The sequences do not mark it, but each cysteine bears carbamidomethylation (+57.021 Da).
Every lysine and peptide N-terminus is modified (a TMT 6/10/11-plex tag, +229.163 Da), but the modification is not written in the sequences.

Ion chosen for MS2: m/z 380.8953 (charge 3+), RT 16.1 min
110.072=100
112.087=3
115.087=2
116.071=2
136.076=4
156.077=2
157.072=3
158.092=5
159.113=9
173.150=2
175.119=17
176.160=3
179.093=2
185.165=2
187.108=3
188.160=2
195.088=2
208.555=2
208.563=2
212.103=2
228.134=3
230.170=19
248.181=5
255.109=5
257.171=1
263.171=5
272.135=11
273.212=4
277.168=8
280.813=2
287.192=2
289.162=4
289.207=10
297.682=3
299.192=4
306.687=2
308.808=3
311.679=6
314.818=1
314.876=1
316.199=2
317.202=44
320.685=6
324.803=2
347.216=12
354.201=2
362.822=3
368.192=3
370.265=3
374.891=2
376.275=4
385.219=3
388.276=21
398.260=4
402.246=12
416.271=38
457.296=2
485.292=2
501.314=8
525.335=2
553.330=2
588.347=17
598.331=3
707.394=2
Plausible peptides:
1. SVHSVINR	very strong, 99%
PTMs: only the fixed ones; Chemical formula: C46[13C]4H86N15[15N]O14; Calculated mass: 1139.6614 Da; Error: +2.3 ppm; Explained intensity: 77%; Neutral mass: 1139.664 Da; Residues whose order the peaks leave open: none
Fragment annotation: 110.07 = immonium H, 112.09 = immonium R-NH3, 158.09 = y1-NH3, 159.11 = internal SV-CO, 175.12 = y1, 187.11 = internal SV, 228.13 = internal IN, 230.17 = whole tag, 272.14 = y2-NH3, 277.17 = b3++, 289.16 = y2, 289.21 = a1, 311.68 = b4-H2O++, 317.20 = b1, 320.69 = b4++, 354.20 = y6-H2O++, 374.89 = prec-H2O+++, 385.22 = y3-NH3, 388.28 = a2, 398.26 = b2-H2O, 402.25 = y3, 416.27 = b2, 501.31 = y4, 525.34 = a3, 553.33 = b3, 588.35 = y5, 707.39 = y6-H2O

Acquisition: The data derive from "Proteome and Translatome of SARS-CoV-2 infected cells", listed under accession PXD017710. Sample species: Homo sapiens. Conditions of this sample: run type: fraction series; material: cells; fraction: 8. For digestion, trypsin was used. MS2 spectra: HCD, acquired on Q Exactive HF.